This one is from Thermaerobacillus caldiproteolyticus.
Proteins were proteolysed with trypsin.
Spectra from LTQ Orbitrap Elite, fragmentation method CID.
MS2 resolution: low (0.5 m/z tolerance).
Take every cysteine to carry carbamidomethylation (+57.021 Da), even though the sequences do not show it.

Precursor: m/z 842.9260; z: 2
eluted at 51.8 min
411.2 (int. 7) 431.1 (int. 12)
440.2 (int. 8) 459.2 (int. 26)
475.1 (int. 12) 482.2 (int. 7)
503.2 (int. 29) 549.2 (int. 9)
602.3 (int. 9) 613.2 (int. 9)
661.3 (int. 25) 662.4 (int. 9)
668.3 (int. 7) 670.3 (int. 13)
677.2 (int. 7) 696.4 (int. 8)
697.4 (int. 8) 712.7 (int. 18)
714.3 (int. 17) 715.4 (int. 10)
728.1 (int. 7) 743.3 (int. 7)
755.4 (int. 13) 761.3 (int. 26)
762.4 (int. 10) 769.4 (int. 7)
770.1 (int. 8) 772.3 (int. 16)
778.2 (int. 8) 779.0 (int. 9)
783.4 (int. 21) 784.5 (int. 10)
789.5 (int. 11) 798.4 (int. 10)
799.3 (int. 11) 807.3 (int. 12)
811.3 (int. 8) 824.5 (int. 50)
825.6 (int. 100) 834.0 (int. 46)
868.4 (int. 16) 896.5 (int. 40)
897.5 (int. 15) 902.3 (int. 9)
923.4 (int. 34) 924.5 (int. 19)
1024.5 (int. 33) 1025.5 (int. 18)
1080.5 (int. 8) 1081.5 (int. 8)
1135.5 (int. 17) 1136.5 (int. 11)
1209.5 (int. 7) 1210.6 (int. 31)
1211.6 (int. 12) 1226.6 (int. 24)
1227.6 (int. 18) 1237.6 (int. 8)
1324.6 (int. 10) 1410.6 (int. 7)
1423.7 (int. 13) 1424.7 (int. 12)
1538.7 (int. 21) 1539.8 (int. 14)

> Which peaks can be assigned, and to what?
| m/z | ion |
|---|---|
| 431.1 | a5 |
| 459.2 | b5 |
| 475.1 | y4 |
| 613.2 | b7 |
| 661.3 | y6 |
| 662.4 | y6 13C |
| 670.3 | b8 |
| 755.4 | a9 |
| 772.3 | y7-NH3 |
| 783.4 | b9 |
| 784.5 | b9 13C |
| 789.5 | y7 |
| 834.0 | prec-H2O++ |
| 868.4 | a10 |
| 896.5 | b10 |
| 897.5 | b10 13C |
| 902.3 | y8 |
| 1024.5 | b11 |
| 1025.5 | b11 13C |
| 1081.5 | b12 |
| 1209.5 | y12-NH3 |
| 1210.6 | b13 |
| 1211.6 | b13 13C |
| 1226.6 | y12 |
| 1227.6 | y12 13C |
| 1324.6 | b14 |
| 1423.7 | b15 |
| 1424.7 | b15 13C |
| 1538.7 | b16 |
| 1539.8 | b16 13C |

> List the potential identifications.
GRGGMPGGLIQGENVDK
Confidence: confident

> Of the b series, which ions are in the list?
b5, b7, b8, b9, b10, b11, b12, b13, b14, b15 and b16.

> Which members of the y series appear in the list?
y4, y6, y7, y8 and y12.

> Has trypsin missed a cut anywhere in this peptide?
After R2; 1 in total.

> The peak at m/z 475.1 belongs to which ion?
The annotation at m/z 475.1 is y4, which stands for the last 4 residues (NVDK), charge 1+.